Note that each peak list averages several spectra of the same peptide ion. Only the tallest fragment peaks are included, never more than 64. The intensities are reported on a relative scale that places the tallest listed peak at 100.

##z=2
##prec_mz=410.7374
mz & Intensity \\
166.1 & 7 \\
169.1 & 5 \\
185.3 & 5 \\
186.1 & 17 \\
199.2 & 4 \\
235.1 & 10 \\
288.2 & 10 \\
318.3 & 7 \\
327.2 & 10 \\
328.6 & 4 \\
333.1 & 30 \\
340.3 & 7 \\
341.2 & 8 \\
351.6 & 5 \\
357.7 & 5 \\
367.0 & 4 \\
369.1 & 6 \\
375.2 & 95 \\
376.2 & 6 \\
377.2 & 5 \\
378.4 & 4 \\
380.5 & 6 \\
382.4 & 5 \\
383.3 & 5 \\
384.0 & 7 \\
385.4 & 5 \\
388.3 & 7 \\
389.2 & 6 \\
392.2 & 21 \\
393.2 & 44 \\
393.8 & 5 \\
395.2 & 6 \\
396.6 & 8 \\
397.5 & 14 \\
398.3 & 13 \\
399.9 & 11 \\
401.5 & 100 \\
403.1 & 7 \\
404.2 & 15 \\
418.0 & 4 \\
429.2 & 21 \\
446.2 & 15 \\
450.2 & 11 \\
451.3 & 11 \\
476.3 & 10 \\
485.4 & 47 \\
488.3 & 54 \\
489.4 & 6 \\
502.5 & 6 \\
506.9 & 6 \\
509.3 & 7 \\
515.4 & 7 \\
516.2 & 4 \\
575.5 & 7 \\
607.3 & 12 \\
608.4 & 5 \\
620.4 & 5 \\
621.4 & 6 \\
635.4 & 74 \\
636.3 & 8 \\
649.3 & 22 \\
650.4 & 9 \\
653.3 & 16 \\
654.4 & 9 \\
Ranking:
- ANFISIR 0.90
Modified residues: none | Theoretical neutral mass: 819.4603 Da | Intensity explained: 48% | Bonds covered: 4 of 6 | Source protein: Uncharacterized AAA domain-containing protein C16E9.10c (SPBC16E9.10c, O14325) | Residues whose order the peaks leave open: A1-N2, I6-R7
Peak labels:
mz,ion
288.2,y2 +IR
375.2,y3 +S
488.3,y4 +I
635.4,y5 +F
186.1,b2 +AN
333.1,b3 +F
446.2,b4 +I
169.1,b2-NH3
429.2,b4-NH3
401.5,prec-H2O^2
376.2,y3 iso1
489.4,y4 iso1
636.3,y5 iso1

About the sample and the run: Species of origin: Schizosaccharomyces pombe. Fragmentation was carried out by CID. Expect fragment mass errors of up to 0.5 m/z.